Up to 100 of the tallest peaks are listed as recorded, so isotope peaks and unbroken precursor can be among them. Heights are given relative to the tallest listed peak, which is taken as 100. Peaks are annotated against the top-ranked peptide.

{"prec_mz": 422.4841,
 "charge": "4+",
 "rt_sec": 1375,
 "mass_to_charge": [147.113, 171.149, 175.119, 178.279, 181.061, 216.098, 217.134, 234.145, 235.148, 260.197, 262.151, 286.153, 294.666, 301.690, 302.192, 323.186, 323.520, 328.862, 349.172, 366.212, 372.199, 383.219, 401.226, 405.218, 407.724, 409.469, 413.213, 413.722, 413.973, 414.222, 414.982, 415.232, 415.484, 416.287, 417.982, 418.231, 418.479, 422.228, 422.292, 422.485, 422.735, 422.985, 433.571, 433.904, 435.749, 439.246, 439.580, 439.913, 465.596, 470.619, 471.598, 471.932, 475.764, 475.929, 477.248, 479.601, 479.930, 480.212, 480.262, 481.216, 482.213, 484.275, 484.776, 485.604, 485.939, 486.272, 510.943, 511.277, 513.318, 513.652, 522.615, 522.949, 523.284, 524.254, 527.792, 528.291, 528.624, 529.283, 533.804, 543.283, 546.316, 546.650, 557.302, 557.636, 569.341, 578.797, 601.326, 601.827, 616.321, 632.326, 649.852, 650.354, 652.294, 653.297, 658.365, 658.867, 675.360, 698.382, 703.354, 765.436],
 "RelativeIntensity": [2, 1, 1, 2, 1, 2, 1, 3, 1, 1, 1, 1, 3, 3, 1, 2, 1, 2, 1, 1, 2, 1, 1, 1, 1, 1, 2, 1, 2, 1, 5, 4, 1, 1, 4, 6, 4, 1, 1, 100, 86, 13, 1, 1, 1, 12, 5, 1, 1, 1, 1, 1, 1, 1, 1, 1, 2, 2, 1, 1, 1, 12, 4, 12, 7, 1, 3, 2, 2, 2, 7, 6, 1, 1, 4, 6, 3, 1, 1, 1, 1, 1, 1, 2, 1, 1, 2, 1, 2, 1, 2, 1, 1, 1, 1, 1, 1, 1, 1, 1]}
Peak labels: 175.119 (y1+ +R) | 262.151 (y2+ +S) | 301.690 (y5++ +ALR) | 366.212 (y6++ +E) | 328.862 (y8+++ +PR) | 658.365 (y11++ +PFS) | 439.246 (y11+++) | 216.098 (b2+ +SQ) | 372.199 (b3+ +R) | 616.321 (b5+ +PF) | 703.354 (b6+ +S) | 543.283 (b9++ +PRE) | 578.797 (b10++ +A) | 475.929 (b12+++ +LR) | 401.226 (y3-NH3+) | 435.749 (y7-NH3++) | 484.275 (y8-NH3++) | 527.792 (y9-NH3++) | 601.326 (y10-NH3++) | 649.852 (y11-NH3++) | 675.360 (a6+) | 417.982 (p-H2O++++) | 418.231 (p-NH3++++) | 422.485 (p++++) | 302.192 (y5++ isotope) | 418.479 (p-NH3++++ isotope) | 422.735 (p++++ isotope) | 422.985 (p++++ 2nd isotope) | 439.580 (y11+++ isotope) | 439.913 (y11+++ 2nd isotope) | 484.776 (y8-NH3++ isotope) | 601.827 (y10-NH3++ isotope) | 650.354 (y11-NH3++ isotope) | 658.867 (y11++ isotope)
Top candidate: SQRPFSPREALRSR
Certainty: 0.99
Also possible: none in contention
Modified residues: none; Monoisotopic mass: 1685.9074 Da; Matched intensity: 69%; Cleavages seen: 9 of 13; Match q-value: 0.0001; Protein match: Leucine zipper protein 1 (LUZP1, Q86V48); Position in protein: 740-753; Taxon: Homo sapiens

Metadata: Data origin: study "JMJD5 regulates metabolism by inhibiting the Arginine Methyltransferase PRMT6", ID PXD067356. The study covers Homo sapiens and Mus musculus. The sample: genotype: JMJD5 wild type. Protease for the digest: trypsin. Data were collected with HCD fragmentation on Orbitrap Fusion Lumos.